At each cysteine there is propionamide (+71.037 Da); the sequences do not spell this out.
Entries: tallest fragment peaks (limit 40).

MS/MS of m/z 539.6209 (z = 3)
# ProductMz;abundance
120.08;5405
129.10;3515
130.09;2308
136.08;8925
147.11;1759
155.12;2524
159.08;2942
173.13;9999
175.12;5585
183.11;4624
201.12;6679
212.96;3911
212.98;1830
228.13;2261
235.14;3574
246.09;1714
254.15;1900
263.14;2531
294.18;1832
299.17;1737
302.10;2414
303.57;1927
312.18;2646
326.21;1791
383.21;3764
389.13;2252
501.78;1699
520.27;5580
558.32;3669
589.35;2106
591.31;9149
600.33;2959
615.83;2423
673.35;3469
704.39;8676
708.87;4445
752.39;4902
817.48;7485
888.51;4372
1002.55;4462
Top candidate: LSADDLNALIAHAHR [high, 99%]
Formula: C69H113N23O22 | Precursor mass error: -1.3 ppm | Intensity explained: 69% | Bond coverage: 14 of 14 | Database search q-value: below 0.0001 | Protein's organism: Bos taurus | Observed mass: 1615.841 Da
Explained peaks:
- y1, 175.12
- y2, 312.18
- y3, 383.21
- y4, 520.27
- y5, 591.31
- y6, 704.39
- y7, 817.48
- y8, 888.51
- y9, 1002.55
- y9^2, 501.78
- y10^2, 558.32
- y11^2, 615.83
- y12^2, 673.35
- y13^2, 708.87
- y14^2, 752.39
- b2, 201.12
- b2-H2O, 183.11
- b3-H2O, 254.15
- a2, 173.13
- SA internal, 159.08
- LN internal, 228.13
- LNA internal, 299.17
- ADD internal, 302.10
- SADD internal, 389.13

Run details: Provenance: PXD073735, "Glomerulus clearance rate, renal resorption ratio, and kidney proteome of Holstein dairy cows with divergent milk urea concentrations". Derived from Bos taurus. Sample details: strain: German Holstein; material: kidney cortex and medulla; medium: total mixed ration, 15% crude protein. Proteolysis was carried out with trypsin. MS/MS acquired on Q Exactive HF.